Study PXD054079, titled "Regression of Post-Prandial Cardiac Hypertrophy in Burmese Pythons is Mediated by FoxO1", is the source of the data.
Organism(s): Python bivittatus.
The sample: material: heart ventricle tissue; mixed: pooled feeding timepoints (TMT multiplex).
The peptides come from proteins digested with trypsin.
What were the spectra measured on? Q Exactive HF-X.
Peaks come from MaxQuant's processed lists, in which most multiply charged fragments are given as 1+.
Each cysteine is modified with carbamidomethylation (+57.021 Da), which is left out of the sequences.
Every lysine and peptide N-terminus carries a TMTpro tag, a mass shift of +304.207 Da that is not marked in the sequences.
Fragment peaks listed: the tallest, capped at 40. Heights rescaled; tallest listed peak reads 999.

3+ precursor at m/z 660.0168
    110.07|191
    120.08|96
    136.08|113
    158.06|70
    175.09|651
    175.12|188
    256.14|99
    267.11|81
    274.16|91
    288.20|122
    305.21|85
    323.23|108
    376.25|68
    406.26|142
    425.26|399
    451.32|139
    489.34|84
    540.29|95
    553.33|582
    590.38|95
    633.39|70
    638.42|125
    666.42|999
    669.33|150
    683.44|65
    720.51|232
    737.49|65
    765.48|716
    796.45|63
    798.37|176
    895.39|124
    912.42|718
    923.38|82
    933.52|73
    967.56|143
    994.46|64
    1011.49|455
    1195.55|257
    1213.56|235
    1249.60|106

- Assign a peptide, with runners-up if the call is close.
  TFLVW(ox)VNEEDHLR - 0.90

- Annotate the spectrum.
  - 666.42: b3
- 912.42: y7
- 765.48: b4
- 553.33: b2
- 1011.49: y8
- 425.26: y3
- 1195.55: y9-H2O
- 1213.56: y9
- 110.07: H immonium
- 175.12: y1
- 798.37: y6
- 669.33: y5
- 967.56: b5
- 406.26: b1
- 638.42: a3
- 895.39: y7-NH3
- 288.20: y2
- 120.08: F immonium
- 540.29: y4
- 305.21: cleaved tag
- 737.49: a4
- 994.46: y8-NH3

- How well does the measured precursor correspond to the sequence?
  m/z calculated: 660.0166. Resulting error: +0.3 ppm.